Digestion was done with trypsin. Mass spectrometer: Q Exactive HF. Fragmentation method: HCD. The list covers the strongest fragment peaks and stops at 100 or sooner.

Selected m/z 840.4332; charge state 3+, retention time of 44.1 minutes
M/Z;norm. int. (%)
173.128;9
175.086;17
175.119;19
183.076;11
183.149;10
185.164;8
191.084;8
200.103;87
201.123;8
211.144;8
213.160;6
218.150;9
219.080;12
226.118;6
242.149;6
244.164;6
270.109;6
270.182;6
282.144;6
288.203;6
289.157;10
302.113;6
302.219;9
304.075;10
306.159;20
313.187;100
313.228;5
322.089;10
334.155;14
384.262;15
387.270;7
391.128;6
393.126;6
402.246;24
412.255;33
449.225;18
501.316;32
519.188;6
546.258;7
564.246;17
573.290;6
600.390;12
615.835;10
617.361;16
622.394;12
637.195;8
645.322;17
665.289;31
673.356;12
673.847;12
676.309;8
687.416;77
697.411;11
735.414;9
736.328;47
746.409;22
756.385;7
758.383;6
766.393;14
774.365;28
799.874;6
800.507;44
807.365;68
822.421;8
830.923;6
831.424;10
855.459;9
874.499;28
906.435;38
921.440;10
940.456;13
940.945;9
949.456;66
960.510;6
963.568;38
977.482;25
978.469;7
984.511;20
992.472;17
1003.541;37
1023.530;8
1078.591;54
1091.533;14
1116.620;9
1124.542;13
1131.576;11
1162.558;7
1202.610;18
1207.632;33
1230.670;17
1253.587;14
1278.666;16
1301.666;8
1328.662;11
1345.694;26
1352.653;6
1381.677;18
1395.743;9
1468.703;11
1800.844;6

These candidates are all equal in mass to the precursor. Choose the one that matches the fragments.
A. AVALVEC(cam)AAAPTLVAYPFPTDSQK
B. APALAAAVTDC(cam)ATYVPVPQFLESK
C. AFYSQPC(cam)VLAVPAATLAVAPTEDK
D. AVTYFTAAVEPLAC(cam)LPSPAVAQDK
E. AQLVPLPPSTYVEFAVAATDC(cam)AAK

E.

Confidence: firm
Peak annotations: b2-NH3 at 183.076, b2 at 200.103, y2-NH3 at 201.123, y2 at 218.150, int(AVA) at 242.149, int(PPS) at 282.144, b3 at 313.187, a4 at 384.262, b4 at 412.255, int(PPSTY) at 546.258, y5 at 564.246, b6 at 622.394, int(PPSTYV) at 645.322, y6 at 665.289, y7 at 736.328, y15-H2O 2+ at 799.874, y8 at 807.365, y9 at 906.435, y18-H2O 2+ at 940.456, y18-NH3 2+ at 940.945, y18 2+ at 949.456, y10 at 977.482, y11 at 1124.542, y12 at 1253.587, y13 at 1352.653, b13 at 1395.743, y17 at 1800.844